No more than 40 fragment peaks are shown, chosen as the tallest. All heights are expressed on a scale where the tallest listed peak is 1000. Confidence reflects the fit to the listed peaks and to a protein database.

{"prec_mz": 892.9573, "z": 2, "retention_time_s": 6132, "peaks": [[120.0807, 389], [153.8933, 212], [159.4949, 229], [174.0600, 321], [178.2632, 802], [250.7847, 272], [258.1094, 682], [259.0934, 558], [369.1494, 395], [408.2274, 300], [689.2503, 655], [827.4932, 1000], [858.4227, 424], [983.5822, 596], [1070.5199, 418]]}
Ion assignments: 827.49: y9, 983.58: y11 +GV, 174.06: b1 +(ac)-M, 689.25: b5
Assignment: (ac)-MEEQEIGVPAASLAGIK
Posterior probability: 0.90
Mods: acetylation on the N-terminus; Chemical formula: C77H129N19O27S; Precursor error: -1.4 ppm; Share of listed intensity explained: 35%; Bonds covered: 4 of 16; Order not shown by the fragments: E2-E5, G7-V8, P9-K17

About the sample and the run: The sample: organism: Saccharomyces cerevisiae. Enzymatic digestion was performed using trypsin. Fragmentation method: HCD.